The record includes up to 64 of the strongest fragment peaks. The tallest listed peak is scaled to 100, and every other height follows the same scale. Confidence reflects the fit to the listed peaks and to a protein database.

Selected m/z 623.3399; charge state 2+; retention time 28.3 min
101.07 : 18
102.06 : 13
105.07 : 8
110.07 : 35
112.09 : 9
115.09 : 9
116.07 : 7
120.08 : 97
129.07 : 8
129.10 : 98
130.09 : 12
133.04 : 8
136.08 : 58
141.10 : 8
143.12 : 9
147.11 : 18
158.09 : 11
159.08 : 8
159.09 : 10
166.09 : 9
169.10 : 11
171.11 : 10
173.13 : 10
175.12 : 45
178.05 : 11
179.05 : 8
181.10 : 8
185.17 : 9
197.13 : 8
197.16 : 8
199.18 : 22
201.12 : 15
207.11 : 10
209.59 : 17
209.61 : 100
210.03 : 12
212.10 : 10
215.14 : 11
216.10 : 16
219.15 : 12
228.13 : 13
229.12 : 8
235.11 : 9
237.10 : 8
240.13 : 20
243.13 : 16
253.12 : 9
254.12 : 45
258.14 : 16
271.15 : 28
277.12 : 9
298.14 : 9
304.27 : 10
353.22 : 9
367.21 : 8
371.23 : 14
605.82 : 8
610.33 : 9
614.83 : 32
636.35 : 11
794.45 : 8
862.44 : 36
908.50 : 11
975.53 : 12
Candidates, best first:
1. NRLPEALNYR - firm, 99%
Modified residues: none
Mass error: +2.1 ppm
Explained intensity: 30%
Cleavages seen: 6 of 9
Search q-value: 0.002
Observed mass: 1244.665 Da
Fragment matches:
136.08 → Imm-Y
175.12 → y1+
254.12 → b2-NH3+
862.44 → y7+
614.83 → prec-NH3++
271.15 → b2+
102.06 → Imm-E
975.53 → y8+
158.09 → y1-NH3+
636.35 → y5+
908.50 → b8+
112.09 → Imm-R-NH3
610.33 → b5+
298.14 → int. PEA
367.21 → b3-NH3+
794.45 → b7+

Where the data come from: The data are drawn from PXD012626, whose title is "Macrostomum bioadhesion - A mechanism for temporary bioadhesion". Organism of origin: Macrostomum lignano. Conditions of this sample: strain: DV1. Enzyme used for proteolysis: trypsin. Tandem mass spectra were obtained on Q Exactive by means of HCD fragmentation.